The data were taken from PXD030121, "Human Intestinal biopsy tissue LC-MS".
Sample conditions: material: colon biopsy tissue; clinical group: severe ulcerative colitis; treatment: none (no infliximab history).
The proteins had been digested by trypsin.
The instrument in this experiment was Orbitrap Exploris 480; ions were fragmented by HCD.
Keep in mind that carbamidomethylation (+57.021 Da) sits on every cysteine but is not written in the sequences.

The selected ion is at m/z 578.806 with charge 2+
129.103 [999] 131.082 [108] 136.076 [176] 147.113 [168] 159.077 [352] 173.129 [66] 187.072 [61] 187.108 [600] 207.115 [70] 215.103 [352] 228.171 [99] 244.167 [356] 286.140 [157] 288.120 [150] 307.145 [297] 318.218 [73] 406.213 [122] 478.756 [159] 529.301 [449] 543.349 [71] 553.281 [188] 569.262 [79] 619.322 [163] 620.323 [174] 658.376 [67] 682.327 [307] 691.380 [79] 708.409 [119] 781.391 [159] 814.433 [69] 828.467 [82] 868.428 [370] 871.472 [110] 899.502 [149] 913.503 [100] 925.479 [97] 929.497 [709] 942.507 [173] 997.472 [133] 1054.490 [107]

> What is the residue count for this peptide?
Residue count: 9.

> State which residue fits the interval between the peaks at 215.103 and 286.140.
Gap 71.037: alanine (A), residue mass 71.037.

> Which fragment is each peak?
| m/z | ion |
|---|---|
| 129.103 | y1-H2O |
| 187.108 | a2 |
| 215.103 | b2 |
| 136.076 | imm(Y) |
| 942.507 | y7 |
| 147.113 | y1 |
| 286.140 | b3 |
| 708.409 | y5 |
| 871.472 | y6 |
| 925.479 | y7-NH3 |
| 691.380 | y5-NH3 |
| 318.218 | y2 |

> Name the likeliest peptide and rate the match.
  DVAYQYVK[Carbamyl]K	fairly confident, 90%